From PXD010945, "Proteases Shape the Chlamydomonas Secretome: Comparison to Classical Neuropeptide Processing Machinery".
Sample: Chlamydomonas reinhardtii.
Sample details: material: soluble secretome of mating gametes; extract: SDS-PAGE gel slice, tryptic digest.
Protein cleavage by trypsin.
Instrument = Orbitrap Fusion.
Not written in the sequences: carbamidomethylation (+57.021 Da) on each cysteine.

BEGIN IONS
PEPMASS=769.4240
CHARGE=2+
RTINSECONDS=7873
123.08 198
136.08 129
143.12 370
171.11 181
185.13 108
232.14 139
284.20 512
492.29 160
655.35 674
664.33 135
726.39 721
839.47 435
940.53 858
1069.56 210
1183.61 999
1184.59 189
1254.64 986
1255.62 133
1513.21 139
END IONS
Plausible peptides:
#1 GIIANETLAYFIGR (near certain, 99%)
Monoisotopic mass: 1536.8300 Da
Share of listed intensity explained: 89%
Bonds covered: 10 of 13
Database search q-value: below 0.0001
Protein match: Glycine--tRNA ligase (CHLRE_05g233800v5, A0A2K3DRT1)
Protein positions: 358-371
Protein's organism: Chlamydomonas reinhardtii
Precursor neutral mass: 1536.833 Da
Fragment annotation:
* 136.08 = Y immonium
* 143.12 = a2
* 171.11 = b2
* 185.13 = IA internal
* 232.14 = y2
* 284.20 = b3
* 492.29 = y4
* 655.35 = y5
* 726.39 = y6
* 839.47 = y7
* 940.53 = y8
* 1069.56 = y9
* 1183.61 = y10
* 1254.64 = y11